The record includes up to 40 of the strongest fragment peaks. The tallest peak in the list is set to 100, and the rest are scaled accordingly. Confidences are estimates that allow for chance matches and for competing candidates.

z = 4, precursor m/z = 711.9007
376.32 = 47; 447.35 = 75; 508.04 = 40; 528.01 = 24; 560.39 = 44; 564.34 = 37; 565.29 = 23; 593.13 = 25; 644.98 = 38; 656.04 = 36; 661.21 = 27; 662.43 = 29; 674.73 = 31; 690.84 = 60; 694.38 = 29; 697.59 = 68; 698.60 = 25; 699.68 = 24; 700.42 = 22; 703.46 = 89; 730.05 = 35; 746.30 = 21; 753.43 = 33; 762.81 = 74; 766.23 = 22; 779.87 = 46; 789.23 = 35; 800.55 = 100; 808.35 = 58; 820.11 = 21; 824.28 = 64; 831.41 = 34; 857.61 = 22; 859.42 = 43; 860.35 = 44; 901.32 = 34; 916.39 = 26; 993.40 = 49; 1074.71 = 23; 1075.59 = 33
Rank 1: (tmt)-DRAETVIIGGGC(cam)VGVSLAYHLAK(tmt)
How sure: 0.99
Other contenders: none
Modifications: a TMT 6/10/11-plex tag on the N-terminus, carbamidomethylation on C12 and a TMT 6/10/11-plex tag on K23
Molecular formula: C120[13C]8H212N32[15N]2O36S
Theoretical neutral mass: 2843.5733 Da
Mass error: +0.1 ppm
Share of listed intensity explained: 50%
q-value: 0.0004
Species: Mus musculus
Precursor neutral mass: 2843.574 Da
Annotated peaks: 376.32 (y1); 447.35 (y2); 560.39 (y3); 697.59 (y4); 860.35 (y5); 694.38 (y11++); 831.41 (y14++); 859.42 (y15++); 916.39 (y16++); 508.04 (b7++); 564.34 (b8++); 593.13 (b9++); 730.05 (b12++); 779.87 (b13++); 808.35 (b14++); 857.61 (b15++); 993.40 (b18++); 1074.71 (b19++); 901.32 (b16++ or b6); 698.60 (y4 M+1)

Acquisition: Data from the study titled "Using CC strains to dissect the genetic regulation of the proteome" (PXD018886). The sample is from Mus musculus. The digestion used trypsin. Instrument and fragmentation method: Orbitrap Fusion Lumos, CID. Fragment masses are of low resolution, good to about 0.5 m/z.